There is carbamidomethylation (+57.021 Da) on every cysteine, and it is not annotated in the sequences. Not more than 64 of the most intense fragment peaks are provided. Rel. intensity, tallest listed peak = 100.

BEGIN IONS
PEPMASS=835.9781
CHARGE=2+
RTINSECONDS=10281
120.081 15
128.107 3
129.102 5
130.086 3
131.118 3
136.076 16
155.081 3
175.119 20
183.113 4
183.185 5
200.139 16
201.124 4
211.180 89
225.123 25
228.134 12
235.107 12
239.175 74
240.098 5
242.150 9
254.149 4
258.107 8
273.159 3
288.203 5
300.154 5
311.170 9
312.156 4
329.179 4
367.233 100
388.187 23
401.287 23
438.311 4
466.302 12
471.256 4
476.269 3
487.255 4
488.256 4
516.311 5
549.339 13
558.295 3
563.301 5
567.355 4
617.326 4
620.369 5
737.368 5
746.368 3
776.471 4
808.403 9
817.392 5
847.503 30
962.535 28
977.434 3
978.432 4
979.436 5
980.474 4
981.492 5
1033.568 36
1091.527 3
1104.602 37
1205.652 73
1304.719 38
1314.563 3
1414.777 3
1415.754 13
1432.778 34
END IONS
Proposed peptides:
  [Delta:H(2)C(2)]-IVQVTAADAFLDLIR 85%
  something else 15%
PTMs: an acetaldehyde adduct on the N-terminus; Theoretical neutral mass: 1669.9403 Da; Intensity explained: 77%; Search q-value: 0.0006; From protein: Excitatory amino acid transporter 1 (Slc1a3, P56564); Position in protein: 161-175; Residues whose order the peaks leave open: I1-V2, F10-L11
Ion assignments:
175.119,y1
288.203,y2
401.287,y3
516.311,y4
776.471,y6
847.503,y7
962.535,y8
1033.568,y9
1104.602,y10
1205.652,y11
1304.719,y12
1432.778,y13
239.175,b2
367.233,b3
466.302,b4
567.355,b5
1414.777,y13-H2O
1415.754,y13-NH3
549.339,b5-H2O
211.180,a2
438.311,a4
183.113,internal VT-H2O
200.139,internal VQ-CO
201.124,internal VT
228.134,internal VQ
258.107,internal AAD
311.170,internal QVT-H2O
329.179,internal QVT
120.081,immonium F

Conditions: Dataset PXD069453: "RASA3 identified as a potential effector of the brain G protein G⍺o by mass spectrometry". The sample under study is from Mus musculus. The sample: material: whole brain lysate immunoprecipitate; treatment: anti-Gαo IP, GTPγS; dose: 100 µM nucleotide; extract: gel plug in-gel tryptic digest. Digestion of the proteins employed trypsin. The instrument in this experiment was Q Exactive Plus.